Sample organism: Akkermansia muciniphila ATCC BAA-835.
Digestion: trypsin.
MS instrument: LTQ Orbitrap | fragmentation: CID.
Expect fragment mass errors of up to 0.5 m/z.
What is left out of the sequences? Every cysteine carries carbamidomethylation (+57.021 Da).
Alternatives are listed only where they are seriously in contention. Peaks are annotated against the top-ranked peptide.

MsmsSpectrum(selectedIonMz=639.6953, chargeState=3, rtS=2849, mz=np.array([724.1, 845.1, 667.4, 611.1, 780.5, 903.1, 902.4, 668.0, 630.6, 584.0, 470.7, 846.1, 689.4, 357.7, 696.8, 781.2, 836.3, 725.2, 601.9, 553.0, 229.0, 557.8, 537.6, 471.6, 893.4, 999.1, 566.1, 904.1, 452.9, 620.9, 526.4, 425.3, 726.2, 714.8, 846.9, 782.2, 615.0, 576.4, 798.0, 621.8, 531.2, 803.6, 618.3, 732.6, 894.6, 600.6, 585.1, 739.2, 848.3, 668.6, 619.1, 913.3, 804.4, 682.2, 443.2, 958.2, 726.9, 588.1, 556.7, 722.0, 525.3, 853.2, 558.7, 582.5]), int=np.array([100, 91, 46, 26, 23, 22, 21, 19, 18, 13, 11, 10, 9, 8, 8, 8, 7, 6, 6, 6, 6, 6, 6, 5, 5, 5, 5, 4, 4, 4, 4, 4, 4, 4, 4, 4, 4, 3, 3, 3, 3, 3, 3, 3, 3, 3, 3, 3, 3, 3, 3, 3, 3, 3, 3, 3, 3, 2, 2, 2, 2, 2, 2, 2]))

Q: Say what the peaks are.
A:
* 588.1 = y5
* 689.4 = y6 +T
* 611.1 = y10++
* 667.4 = y11++ +I
* 724.1 = y12++ +I
* 780.5 = y13++ +I
* 845.1 = y14++ +E
* 902.4 = y15++ +D
* 229.0 = b2 +ID
* 615.0 = b10++
* 470.7 = y8-H2O++

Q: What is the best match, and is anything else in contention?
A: IDEIIIFDRLTAQELK [0.99]

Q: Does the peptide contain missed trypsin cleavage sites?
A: 1, C-terminal to R9.